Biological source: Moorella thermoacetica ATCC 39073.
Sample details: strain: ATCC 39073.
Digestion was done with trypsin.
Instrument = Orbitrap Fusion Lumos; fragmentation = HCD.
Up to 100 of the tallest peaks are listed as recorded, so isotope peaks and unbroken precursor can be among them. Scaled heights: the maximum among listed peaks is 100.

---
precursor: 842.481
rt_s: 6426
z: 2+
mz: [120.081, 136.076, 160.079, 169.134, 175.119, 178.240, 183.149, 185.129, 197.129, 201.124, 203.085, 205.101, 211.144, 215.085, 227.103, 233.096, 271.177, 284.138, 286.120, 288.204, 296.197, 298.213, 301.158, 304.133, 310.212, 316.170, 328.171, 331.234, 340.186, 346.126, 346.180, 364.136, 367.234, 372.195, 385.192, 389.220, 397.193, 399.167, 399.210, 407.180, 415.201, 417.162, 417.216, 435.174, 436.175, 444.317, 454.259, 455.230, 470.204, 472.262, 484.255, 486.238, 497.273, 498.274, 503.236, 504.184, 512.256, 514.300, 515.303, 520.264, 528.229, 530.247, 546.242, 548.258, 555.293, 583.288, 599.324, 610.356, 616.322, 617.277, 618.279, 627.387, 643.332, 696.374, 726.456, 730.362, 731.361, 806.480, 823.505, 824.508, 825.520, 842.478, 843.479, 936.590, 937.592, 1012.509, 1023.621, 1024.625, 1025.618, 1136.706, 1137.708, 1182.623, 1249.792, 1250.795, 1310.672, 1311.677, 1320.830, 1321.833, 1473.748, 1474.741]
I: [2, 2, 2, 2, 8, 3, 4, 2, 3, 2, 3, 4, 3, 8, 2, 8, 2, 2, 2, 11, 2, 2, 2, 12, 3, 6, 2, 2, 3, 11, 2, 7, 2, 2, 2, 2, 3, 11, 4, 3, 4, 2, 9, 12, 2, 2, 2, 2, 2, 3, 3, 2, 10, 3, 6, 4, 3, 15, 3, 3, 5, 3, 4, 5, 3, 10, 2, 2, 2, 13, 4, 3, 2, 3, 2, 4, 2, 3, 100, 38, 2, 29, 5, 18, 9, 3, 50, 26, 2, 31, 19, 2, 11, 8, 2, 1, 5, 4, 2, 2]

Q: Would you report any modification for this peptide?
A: None.

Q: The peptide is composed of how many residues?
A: It has 15 residues.

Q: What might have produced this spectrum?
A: MTMALLSLPVLPELR (very high)

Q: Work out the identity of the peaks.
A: PV-CO internal 169.134 | y1 175.119 | LP-CO internal 183.149 | AL internal 185.129 | PV internal 197.129 | LS internal 201.124 | MA internal 203.085 | a2 205.101 | LP internal 211.144 | b2-H2O 215.085 | PE internal 227.103 | b2 233.096 | y2-NH3 271.177 | y2 288.204 | ALL internal 298.213 | TMA internal 304.133 | LPV internal 310.212 | MAL internal 316.170 | LPE internal 340.186 | b3-H2O 346.126 | b3 364.136 | a4 407.180 | b4-H2O 417.162 | TMAL internal 417.216 | b4 435.174 | b4 13C 436.175 | y4-NH3 497.273 | y4-NH3 13C 498.274 | y4 514.300 | y4 13C 515.303 | a5 520.264 | b5-H2O 530.247 | b5 548.258 | y5-NH3 610.356 | y5 627.387 | b6-H2O 643.332 | y6 726.456 | b7-H2O 730.362 | b7-H2O 13C 731.361 | y7-NH3 806.480 | y7 823.505 | y7 13C 824.508 | parent++ 842.478 | y8 936.590 | y8 13C 937.592 | y9 1023.621 | y9 13C 1024.625 | y10 1136.706 | y10 13C 1137.708 | y11 1249.792 | y11 13C 1250.795 | y12 1320.830 | y12 13C 1321.833

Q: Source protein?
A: Adenine deaminase (ade, Q2RL95), residues 562 to 576; it is shared, with other genes numbering 1.

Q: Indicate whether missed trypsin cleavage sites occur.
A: Zero missed sites.

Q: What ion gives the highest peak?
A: Ion y7 is the peak at m/z 823.505: the last 7 residues (PVLPELR), charge 1+.